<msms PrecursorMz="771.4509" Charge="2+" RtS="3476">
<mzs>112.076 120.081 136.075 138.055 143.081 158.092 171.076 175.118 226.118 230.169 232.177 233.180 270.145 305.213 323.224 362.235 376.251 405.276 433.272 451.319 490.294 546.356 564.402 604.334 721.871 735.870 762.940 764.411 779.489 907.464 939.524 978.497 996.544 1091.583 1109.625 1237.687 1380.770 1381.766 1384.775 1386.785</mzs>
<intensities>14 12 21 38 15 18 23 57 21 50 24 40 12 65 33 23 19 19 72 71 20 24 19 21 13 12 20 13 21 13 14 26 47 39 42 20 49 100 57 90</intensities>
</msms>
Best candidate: [TMTpro]-QLGC[Carbamidomethyl]GSALK[TMTpro] [0.99]
Modifications: a TMTpro tag on the N-terminus, carbamidomethylation on C4 and a TMTpro tag on K9
Theoretical neutral mass: 1540.8892 Da
Error: -1.3 ppm
Bond coverage: 7 of 8
Source protein: Scavenger receptor cysteine-rich type 1 protein M130 (CD163, Q86VB7)
Location: 413-421
Residues the ladder does not order: G5-S6
Explained peaks: y1 451.319; y2 564.402; y5 779.489; y6 939.524; y7 996.544; y8 1109.625; b1 433.272; b2 546.356; b6 907.464; b7 978.497; b8 1091.583; a1 405.276; p-NH3^2 762.940; tag ion 305.213

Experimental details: Sample source (organism): Homo sapiens. Cleavage enzyme: trypsin. Which instrument and fragmentation? Orbitrap Exploris 480 and HCD.